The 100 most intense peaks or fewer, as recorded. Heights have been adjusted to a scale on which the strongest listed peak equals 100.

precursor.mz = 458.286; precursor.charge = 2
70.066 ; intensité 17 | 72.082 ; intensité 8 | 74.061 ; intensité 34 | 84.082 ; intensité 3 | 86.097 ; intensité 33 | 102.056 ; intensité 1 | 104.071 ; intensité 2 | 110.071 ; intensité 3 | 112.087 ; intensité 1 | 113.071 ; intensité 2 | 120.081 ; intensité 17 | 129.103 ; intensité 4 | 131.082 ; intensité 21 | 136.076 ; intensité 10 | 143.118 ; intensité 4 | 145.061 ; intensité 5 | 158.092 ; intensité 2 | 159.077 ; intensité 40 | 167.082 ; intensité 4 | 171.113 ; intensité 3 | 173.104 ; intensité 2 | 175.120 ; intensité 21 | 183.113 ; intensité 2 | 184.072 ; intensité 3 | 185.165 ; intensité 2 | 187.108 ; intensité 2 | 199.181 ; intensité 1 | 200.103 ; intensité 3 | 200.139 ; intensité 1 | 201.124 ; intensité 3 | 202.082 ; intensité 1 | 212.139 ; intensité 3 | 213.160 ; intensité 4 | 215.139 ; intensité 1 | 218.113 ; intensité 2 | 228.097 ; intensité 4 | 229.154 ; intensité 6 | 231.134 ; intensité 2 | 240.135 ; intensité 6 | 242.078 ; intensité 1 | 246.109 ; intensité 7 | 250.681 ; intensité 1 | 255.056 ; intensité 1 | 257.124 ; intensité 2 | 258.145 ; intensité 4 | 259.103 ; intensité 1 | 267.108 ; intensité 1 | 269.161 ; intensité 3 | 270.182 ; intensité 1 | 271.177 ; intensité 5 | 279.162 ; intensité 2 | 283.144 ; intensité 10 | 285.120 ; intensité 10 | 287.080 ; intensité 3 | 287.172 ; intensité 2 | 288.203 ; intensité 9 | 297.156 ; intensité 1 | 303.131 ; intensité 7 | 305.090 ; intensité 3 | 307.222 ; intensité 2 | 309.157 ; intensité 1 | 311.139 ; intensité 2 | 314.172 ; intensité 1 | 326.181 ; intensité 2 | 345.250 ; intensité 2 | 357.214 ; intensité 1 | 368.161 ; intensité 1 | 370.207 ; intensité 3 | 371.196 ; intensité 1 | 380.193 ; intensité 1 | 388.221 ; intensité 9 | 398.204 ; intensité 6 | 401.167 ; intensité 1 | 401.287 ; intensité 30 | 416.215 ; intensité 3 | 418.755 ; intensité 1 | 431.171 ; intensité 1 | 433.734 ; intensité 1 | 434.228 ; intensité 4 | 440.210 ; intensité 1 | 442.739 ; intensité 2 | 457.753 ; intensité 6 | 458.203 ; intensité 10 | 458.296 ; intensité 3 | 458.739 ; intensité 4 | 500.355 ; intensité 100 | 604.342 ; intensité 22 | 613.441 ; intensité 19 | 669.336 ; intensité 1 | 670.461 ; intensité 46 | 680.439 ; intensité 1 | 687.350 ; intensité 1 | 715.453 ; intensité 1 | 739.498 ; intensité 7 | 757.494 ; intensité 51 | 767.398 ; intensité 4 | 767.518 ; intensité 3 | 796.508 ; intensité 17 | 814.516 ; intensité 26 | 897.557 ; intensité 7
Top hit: TGSGIVIIR (confident)
Elemental formula: C40H74N12O12; Intensity explained: 72%; Cleavages seen: 8 of 8; Source protein: TLC domain-containing protein 3A (TLCD3A, Q8TBR7); Species: Homo sapiens; Measured neutral mass: 914.557 Da; Stretches of unproven order: none
Interpreted peaks: y4 (500.355) | y7 (757.494) | y6 (670.461) | b2 (159.077) | a1 (74.061) | Imm-L/I (86.097) | y3 (401.287) | y8 (814.516) | y1 (175.120) | a2 (131.082) | y5 (613.441) | y8-18 (796.508) | b4-18 (285.120) | y2 (288.203) | a5 (388.221) | Imm-V (72.082) | b3 (246.109) | b4 (303.131) | b5-18 (398.204) | int(SGI-18) (240.135) | y2-17 (271.177) | int(GS) (145.061) | int(SGI) (258.145) | int(IV) (213.160) | b3-18 (228.097) | int(GI-28) (143.118) | b5 (416.215) | int(GSG-18) (184.072) | int(GI) (171.113) | a3 (218.113) | int(IV-28) (185.165) | y1-17 (158.092) | y5^2 (307.222) | int(GIV) (270.182) | y4^2 (250.681) | Imm-R-17 (112.087) | int(GSG) (202.082) | int(SGIV) (357.214)

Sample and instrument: The sample was sourced from Homo sapiens. Recorded for this sample: extract: MHC class I immunoprecipitated peptides. Take into account that no protease digestion was applied to these peptides. Acquisition instrument: orbitrap.